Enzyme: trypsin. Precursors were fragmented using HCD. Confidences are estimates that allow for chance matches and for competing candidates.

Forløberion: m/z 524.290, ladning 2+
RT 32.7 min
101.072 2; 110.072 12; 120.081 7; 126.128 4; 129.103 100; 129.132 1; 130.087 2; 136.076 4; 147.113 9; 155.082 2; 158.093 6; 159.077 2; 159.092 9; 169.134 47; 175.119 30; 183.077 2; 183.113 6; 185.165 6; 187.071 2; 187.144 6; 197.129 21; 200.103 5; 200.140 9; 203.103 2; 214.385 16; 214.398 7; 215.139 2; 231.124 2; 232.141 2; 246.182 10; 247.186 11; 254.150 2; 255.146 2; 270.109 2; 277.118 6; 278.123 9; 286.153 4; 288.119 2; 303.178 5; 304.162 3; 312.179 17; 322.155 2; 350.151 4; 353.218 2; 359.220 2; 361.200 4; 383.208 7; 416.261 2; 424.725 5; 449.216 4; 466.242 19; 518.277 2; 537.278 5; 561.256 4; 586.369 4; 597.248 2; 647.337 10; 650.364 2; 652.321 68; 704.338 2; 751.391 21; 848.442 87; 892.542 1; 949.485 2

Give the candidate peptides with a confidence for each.
AKPVWYAGR
Estimated probability: 99%

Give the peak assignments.
175.12 y1 +R, 232.14 y2 +G, 303.18 y3 +A, 466.24 y4 +Y, 652.32 y5 +W, 751.39 y6 +V, 848.44 y7 +P, 424.73 y7++, 200.14 b2 +AK, 158.09 y1-NH3, 286.15 y3-NH3, 449.22 y4-NH3, 183.11 b2-NH3, 169.13 internal PV-CO, 197.13 internal PV, 322.16 internal WY-CO, 350.15 internal WY, 383.21 internal PVW, 136.08 imm. Y, 159.09 imm. W

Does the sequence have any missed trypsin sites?
None.

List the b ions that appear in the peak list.
b2.